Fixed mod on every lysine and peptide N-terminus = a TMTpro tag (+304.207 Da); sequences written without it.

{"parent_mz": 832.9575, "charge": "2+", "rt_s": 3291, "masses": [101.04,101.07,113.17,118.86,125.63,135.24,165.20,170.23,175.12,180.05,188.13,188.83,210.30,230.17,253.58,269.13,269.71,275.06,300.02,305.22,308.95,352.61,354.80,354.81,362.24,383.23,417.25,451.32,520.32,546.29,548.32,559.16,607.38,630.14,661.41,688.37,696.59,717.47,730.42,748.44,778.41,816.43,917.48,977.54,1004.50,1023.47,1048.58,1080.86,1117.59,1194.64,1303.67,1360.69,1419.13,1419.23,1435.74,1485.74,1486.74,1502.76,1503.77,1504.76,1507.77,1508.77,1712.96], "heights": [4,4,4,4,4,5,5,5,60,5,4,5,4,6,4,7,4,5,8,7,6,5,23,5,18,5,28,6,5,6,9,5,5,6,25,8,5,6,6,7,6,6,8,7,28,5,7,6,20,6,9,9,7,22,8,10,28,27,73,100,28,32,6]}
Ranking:
1. GWLSTQAAELER | 0.99
Modified residues: only the fixed ones
Bond coverage: 10 of 11
Source protein: Nestin (Nes, Q6P5H2)
Taxon: Mus musculus
Neutral mass: 1663.900 Da
Fragment assignments: 175.12 y1 | 417.25 y3 | 546.29 y4 | 688.37 y6 | 816.43 y7 | 917.48 y8 | 1004.50 y9 | 1117.59 y10 | 1303.67 y11 | 362.24 b1 | 548.32 b2 | 661.41 b3 | 748.44 b4 | 977.54 b6 | 1048.58 b7 | 730.42 b4-H2O | 520.32 a2 | 101.07 Q immonium | 305.22 tag ion

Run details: This one is from Mus musculus. Experimental condition: run type: fraction series; material: white adipose tissue; fraction: basic pH reverse phase fraction 34. Proteins were subjected to digestion with trypsin. Fragmentation was carried out by HCD, with Q Exactive HF as the instrument.